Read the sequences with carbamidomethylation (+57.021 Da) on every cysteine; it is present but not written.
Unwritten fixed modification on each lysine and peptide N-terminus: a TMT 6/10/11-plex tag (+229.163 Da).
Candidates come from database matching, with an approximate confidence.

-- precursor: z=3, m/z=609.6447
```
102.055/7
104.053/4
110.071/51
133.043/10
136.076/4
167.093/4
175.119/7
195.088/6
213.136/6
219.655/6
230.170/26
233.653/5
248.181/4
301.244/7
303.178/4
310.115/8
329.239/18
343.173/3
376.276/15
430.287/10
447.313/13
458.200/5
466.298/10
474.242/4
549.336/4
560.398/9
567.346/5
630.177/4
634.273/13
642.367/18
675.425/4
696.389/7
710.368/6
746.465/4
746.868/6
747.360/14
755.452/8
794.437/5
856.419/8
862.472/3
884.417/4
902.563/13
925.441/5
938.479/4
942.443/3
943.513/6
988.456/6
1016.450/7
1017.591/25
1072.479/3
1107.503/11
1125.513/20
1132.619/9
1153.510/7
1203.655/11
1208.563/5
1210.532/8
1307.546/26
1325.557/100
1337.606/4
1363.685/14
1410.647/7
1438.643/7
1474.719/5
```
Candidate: VTPN(deam)LMGHLCGNQR
Confidence: strong, 95%
PTMs: deamidation on N4; Precursor mass error: -0.4 ppm; Taxon: Homo sapiens; Precursor neutral mass: 1825.912 Da; Residues the ladder does not order: P3-N4, M6-G7, G11-N12
Peak assignments:
immonium H 110.07
tag ion 230.17
b1 329.24
b4 642.37
y6 747.36
y5 634.27
immonium C(cam) 133.04
b2 430.29
b5 755.45
a1 301.24
y1 175.12
b7 943.51
y7 884.42
immonium M 104.05
y4 474.24
y2 303.18
y9 1072.48

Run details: This sample is of Homo sapiens origin. Digestion was done with trypsin. Run on Q Exactive HF-X. Fragment peaks have been charge-reduced to 1+ wherever their charge could be determined.